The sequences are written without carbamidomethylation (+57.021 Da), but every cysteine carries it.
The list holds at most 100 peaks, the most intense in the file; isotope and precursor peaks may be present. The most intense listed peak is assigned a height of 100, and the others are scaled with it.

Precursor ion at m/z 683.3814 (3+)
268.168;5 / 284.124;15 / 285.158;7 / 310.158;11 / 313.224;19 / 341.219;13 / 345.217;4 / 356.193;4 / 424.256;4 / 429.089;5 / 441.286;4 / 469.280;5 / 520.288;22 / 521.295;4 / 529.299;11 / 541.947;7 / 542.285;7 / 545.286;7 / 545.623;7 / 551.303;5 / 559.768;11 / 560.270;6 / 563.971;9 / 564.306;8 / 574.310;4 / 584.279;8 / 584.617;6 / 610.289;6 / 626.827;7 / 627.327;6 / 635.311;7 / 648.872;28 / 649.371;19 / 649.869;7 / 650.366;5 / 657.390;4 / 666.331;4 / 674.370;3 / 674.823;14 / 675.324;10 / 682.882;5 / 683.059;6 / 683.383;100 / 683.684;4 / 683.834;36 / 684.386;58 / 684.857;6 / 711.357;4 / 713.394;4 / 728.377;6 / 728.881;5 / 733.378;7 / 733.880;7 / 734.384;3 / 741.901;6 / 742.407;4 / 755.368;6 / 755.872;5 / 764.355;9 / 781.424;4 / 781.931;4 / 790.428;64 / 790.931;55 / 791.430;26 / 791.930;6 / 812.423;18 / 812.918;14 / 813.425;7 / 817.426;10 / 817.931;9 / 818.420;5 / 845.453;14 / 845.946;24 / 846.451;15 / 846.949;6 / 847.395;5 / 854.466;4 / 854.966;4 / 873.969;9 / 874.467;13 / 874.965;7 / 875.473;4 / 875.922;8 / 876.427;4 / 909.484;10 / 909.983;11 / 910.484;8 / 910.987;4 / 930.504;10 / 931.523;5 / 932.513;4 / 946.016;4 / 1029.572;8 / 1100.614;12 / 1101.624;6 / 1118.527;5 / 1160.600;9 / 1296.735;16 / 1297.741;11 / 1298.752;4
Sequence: ALGVQPGEPVAVCLKPSPTK, probability 99%
Modified residues: only the fixed ones | Explained intensity: 53% | Backbone bonds with an ion: 12 of 19 | Protein: Non-ribosomal peptide synthetase/polyketide synthase (MXAN_3779, Q1D5W2) | Position in protein: 7956-7975 | Neutral mass: 2047.122 Da | Residues the ladder does not order: A1-L2, G3-V4, P9-V10, C13-L14, P16-S17, P18-K20
Matched peaks:
y3: 345.217
y5: 529.299
y6: 657.390
y8: 930.504
y9: 1029.572
y10: 1100.614
y12: 1296.735
y12^2: 648.872
y13^2: 713.394
y14^2: 741.901
y15^2: 790.428
y16^2: 854.466
y18^2: 932.513
b4: 341.219
b5: 469.280
y14-NH3^2: 733.378
y15-H2O^2: 781.424
y15-NH3^2: 781.931
y16-H2O^2: 845.453
y16-NH3^2: 845.946
a4: 313.224
a5: 441.286
p^3: 683.383
internal-PVA: 268.168
internal-PGE: 284.124
internal-GVQ: 285.158
y12^2 M+1: 649.371
y12^2 M+2: 649.869
y12^2 M+3: 650.366
y14-NH3^2 M+1: 733.880
y14-NH3^2 M+2: 734.384
y14^2 M+1: 742.407
y15^2 M+1: 790.931
y15^2 M+2: 791.430
y15^2 M+3: 791.930
y16-NH3^2 M+1: 846.451
y16-NH3^2 M+2: 846.949
y16^2 M+1: 854.966
y10 M+1: 1101.624
y12 M+1: 1297.741
y12 M+2: 1298.752

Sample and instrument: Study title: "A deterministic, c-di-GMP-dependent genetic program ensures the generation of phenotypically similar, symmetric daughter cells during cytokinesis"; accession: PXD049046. Sample origin: Myxococcus xanthus. Recorded for this sample: material: cells; treatment: biotin 100 µM and cephalexin 35 µg/ml; time: 4 h; medium: 1% CTT liquid medium; extract: streptavidin enrichment of biotinylated proteins, on-bead tryptic digest. The digest was prepared with trypsin. The spectra come from Orbitrap Exploris 480, and fragmentation was by HCD.